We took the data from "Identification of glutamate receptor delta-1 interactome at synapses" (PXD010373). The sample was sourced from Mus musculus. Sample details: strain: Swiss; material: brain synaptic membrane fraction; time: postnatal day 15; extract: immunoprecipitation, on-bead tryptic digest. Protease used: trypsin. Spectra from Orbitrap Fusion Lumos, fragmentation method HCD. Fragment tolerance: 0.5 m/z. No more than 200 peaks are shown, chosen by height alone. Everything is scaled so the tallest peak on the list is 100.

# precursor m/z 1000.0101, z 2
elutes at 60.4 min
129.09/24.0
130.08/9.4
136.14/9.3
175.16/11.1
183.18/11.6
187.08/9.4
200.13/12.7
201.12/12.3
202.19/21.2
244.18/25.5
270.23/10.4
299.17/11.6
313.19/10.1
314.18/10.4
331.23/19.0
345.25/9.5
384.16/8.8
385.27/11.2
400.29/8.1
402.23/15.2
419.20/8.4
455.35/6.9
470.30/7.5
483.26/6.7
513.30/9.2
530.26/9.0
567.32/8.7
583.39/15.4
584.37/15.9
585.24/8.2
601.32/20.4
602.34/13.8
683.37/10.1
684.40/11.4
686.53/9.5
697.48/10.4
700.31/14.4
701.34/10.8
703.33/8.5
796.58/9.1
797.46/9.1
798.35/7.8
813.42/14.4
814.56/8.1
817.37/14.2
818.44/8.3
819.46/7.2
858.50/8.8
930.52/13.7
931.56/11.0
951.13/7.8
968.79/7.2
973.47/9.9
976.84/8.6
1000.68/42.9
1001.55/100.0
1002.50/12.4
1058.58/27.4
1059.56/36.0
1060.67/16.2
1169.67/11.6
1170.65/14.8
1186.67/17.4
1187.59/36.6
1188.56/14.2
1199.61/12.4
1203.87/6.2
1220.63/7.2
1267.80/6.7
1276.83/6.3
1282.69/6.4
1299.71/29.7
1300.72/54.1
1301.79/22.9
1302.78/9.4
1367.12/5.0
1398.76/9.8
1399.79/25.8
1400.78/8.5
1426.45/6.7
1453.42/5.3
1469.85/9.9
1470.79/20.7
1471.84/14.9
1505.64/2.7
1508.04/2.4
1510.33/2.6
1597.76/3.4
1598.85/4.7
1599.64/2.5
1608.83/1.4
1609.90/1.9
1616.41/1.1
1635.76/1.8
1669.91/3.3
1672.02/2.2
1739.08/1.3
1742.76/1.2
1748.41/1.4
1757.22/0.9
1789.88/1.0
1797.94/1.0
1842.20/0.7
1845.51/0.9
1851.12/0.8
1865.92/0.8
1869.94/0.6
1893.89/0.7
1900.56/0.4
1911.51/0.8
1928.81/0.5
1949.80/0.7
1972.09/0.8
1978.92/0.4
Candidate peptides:
#1 NSEAQAVIQGALNASEATPK (near certain, 99%)
Theoretical neutral mass: 1998.0018 Da | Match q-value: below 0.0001 | Neutral mass: 1998.006 Da | Order not fixed by the main ion series: N1-S2, G10-A11, A14-A17, P19-K20
Fragment matches: 244.18 y2, 345.25 y3, 703.33 y7, 817.37 y8, 930.52 y9, 1058.58 y11, 1186.67 y12, 1299.71 y13, 1398.76 y14, 1469.85 y15, 1597.76 y16, 1797.94 y18, 202.19 b2, 331.23 b3, 402.23 b4, 530.26 b5, 601.32 b6, 700.31 b7, 813.42 b8, 129.09 y1-H2O, 1282.69 y13-NH3, 313.19 b3-H2O, 314.18 b3-NH3, 384.16 b4-H2O, 385.27 b4-NH3, 513.30 b5-NH3, 584.37 b6-NH3, 683.37 b7-NH3, 585.24 b6-NH3 isotope, 814.56 b8 isotope, 818.44 y8 isotope